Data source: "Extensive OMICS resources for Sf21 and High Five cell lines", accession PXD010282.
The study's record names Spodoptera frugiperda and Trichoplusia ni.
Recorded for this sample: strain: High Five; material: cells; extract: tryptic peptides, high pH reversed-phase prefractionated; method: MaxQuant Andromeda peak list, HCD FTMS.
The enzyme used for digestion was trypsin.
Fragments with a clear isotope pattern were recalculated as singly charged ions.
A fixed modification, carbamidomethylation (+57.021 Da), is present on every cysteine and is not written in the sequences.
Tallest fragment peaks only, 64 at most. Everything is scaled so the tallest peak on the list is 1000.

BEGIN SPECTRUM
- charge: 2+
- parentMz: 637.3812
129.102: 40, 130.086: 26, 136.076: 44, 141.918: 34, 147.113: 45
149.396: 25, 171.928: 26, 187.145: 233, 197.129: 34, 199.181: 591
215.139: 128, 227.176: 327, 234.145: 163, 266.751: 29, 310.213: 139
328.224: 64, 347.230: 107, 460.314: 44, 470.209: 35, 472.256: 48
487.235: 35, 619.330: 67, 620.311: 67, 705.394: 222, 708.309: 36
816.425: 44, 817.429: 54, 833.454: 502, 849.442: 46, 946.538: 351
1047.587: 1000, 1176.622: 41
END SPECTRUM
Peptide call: LLTLQNMLLSK, probability 99%
Modifications: none
Elemental formula: C57H104N14O16S
Share of listed intensity explained: 89%
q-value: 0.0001
From protein: Protein AATF (LOC113506159, A0A7E5WWA5)
Position in protein: 273-283
Organism: Trichoplusia ni
Identified fragments: y9 = 1047.587 | a2 = 199.181 | y7 = 833.454 | y8 = 946.538 | b2 = 227.176 | int LT-CO = 187.145 | y6 = 705.394 | y2 = 234.145 | b3-H2O = 310.213 | int LT = 215.139 | y3 = 347.230 | b3 = 328.224 | int NMLL = 472.256 | y1 = 147.113 | y4 = 460.314 | y7-NH3 = 816.425 | y1-H2O = 129.102 | int LQNM = 487.235 | int LT-H2O = 197.129 | y1-NH3 = 130.086